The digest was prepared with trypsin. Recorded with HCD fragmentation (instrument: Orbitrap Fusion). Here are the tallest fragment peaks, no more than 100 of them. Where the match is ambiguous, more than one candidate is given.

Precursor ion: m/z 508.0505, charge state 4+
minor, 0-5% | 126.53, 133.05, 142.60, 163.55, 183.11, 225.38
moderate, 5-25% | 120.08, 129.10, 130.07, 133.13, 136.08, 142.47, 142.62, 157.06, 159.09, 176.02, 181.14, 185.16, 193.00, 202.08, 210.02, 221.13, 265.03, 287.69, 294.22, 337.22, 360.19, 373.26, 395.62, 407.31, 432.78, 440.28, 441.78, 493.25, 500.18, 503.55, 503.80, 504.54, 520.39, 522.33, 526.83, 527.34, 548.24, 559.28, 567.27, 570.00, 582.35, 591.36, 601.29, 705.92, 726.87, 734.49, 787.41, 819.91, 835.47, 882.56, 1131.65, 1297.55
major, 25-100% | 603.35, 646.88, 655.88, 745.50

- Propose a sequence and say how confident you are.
  QVK(+4.03)PYVEEGLHPQIIIR(+6.02) (0.99)

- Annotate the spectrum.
  y6 = 745.50, y11^2+ = 655.88, b5-NH3 = 603.35, y11-H2O^2+ = 646.88, y10^2+ = 591.36, y6^2+ = 373.26, y9^2+ = 526.83, precursor-H2O^4+ = 503.55, y7^2+ = 441.78, precursor-NH3^4+ = 503.80, y4 = 520.39, y7 = 882.56, y10-H2O^2+ = 582.35, y3 = 407.31, y1 = 181.14, y2 = 294.22, y14^2+ = 835.47, imm. Y = 136.08, PYV internal = 360.19, b4-NH3 = 440.28